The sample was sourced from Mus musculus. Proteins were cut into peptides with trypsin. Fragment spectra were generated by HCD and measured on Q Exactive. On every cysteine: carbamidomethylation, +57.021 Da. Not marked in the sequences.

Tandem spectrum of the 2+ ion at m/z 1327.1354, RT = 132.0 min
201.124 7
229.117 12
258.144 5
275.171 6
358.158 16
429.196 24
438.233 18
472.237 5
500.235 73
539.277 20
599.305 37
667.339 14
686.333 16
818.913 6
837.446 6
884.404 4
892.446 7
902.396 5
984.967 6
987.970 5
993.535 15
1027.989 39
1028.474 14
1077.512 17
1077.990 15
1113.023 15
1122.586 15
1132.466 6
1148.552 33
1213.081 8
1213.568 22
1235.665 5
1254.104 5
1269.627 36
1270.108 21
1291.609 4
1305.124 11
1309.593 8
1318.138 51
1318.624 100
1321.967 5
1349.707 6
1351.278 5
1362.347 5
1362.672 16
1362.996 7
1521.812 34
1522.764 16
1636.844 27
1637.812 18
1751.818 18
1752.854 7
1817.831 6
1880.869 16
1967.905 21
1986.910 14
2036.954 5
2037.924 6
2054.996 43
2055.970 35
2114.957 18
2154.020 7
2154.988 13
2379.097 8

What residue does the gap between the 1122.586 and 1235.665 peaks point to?
Between the peaks lies a gap of 113.079, matching leucine or isoleucine (L/I), for which the residue mass is 113.084.

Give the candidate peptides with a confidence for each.
DLEAAVSSEDDTANLERGLQTYQK
Confidence: firm

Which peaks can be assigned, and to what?
201.124: a2 | 229.117: b2 | 258.144: y2-NH3 | 275.171: y2 | 358.158: b3 | 429.196: b4 | 438.233: y3 | 472.237: a5 | 500.235: b5 | 539.277: y4 | 599.305: b6 | 667.339: y5 | 686.333: b7 | 818.913: y14 2+ | 837.446: y7 | 884.404: b9-H2O | 902.396: b9 | 984.967: b19-H2O 2+ | 993.535: y8 | 1027.989: y18 2+ | 1077.512: y19 2+ | 1113.023: y20 2+ | 1122.586: y9 | 1132.466: b11 | 1148.552: y21 2+ | 1213.081: y22 2+ | 1235.665: y10 | 1254.104: b23 2+ | 1269.627: y23 2+ | 1318.138: precursor-H2O 2+ | 1318.624: precursor-NH3 2+ | 1349.707: y11 | 1521.812: y13 | 1636.844: y14 | 1880.869: y16 | 1967.905: y17 | 1986.910: b19 | 2036.954: y18-H2O | 2037.924: y18-NH3 | 2054.996: y18 | 2114.957: b20 | 2154.020: y19 | 2379.097: b22

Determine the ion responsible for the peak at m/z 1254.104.
That's b23 2+ at m/z 1254.104, in other words the first 23 residues (DLEAAVSSEDDTANLERGLQTYQ), charge 2+.

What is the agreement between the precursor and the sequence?
A theoretical m/z of 1327.1330 puts the error at +1.8 ppm.